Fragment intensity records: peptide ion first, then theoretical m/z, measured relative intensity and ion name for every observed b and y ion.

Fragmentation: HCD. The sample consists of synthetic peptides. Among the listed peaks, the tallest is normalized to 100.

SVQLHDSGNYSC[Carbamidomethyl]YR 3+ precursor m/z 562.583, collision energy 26
175.119[5] [y_1] 187.108[38] [b_2]
249.610[2] [y_3(2+)] 293.126[8] [y_4(2+)]
315.166[8] [b_3] 338.182[12] [y_2]
374.658[19] [y_5(2+)] 431.679[2] [y_6(2+)]
469.720[9] [b_9(2+)] 498.213[41] [y_3]
551.252[12] [b_10(2+)] 565.309[2] [b_5]
585.245[100] [y_4] 594.768[2] [b_11(2+)]
629.749[31] [y_10(2+)] 680.336[4] [b_6]
686.291[20] [y_11(2+)] 748.308[36] [y_5]
750.320[81] [y_12(2+)] 767.368[2] [b_7]
799.854[4] [y_13(2+)] 824.390[12] [b_8]
862.351[6] [y_6] 919.373[5] [y_7]
938.433[44] [b_9] 1006.405[5] [y_8]
1101.496[6] [b_10] 1121.432[7] [y_9]
1258.491[4] [y_10]

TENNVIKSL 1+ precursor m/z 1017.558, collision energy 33
231.098[19] [b_2] 345.140[17] [b_3]
347.229[36] [y_3] 459.183[72] [b_4]
460.313[18] [y_4] 558.252[100] [b_5]
671.336[11] [b_6] 886.463[19] [b_8]

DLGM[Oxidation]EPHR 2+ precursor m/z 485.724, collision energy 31
175.119[27] [y_1] 229.118[25] [b_2]
286.140[23] [b_3] 312.178[7] [y_2]
343.158[8] [y_5(2+)] 371.669[34] [y_6(2+)]
409.231[79] [y_3] 428.211[12] [y_7(2+)]
433.175[5] [b_4] 538.273[37] [y_4]
562.218[2] [b_5] 685.309[13] [y_5]
742.330[100] [y_6] 796.329[1] [b_7]

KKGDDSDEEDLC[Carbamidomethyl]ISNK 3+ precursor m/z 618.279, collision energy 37
129.102[69] [b_2(2+)] 147.113[22] [y_1]
257.197[10] [b_2] 261.156[37] [y_2]
272.640[1] [b_5(2+)] 311.155[7] [y_5(2+)]
314.219[2] [b_3] 316.156[2] [b_6(2+)]
348.188[100] [y_3] 367.697[3] [y_6(2+)]
373.669[18] [b_7(2+)] 429.246[10] [b_4]
438.191[8] [b_8(2+)] 461.272[47] [y_4]
502.712[8] [b_9(2+)] 544.273[13] [b_5]
560.225[17] [b_10(2+)] 616.768[3] [b_11(2+)]
621.302[79] [y_5] 631.305[15] [b_6]
696.783[2] [b_12(2+)] 734.387[26] [y_6]
746.332[42] [b_7] 849.413[31] [y_7]
875.374[23] [b_8] 978.456[12] [y_8]
1004.417[6] [b_9] 1107.499[3] [y_9]
1119.444[20] [b_10] 1232.528[6] [b_11]

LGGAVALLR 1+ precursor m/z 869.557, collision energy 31
175.119[100] [y_1] 288.203[10] [y_2]
299.171[26] [b_4] 398.240[17] [b_5]
401.287[6] [y_3] 469.277[58] [b_6]
472.324[11] [y_4] 582.361[44] [b_7]
695.445[21] [b_8]

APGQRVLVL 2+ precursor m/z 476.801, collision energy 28
132.102[26] [y_1] 169.097[13] [b_2]
226.119[2] [b_3] 231.170[27] [y_2]
305.177[9] [b_6(2+)] 344.254[2] [y_3]
354.177[1] [b_4] 361.719[57] [b_7(2+)]
411.253[37] [b_8(2+)] 441.282[100] [y_8(2+)]
510.278[5] [b_5] 599.424[5] [y_5]
609.347[14] [b_6] 722.431[70] [b_7]
727.482[6] [y_6] 784.504[71] [y_7]
821.499[39] [b_8] 881.557[17] [y_8]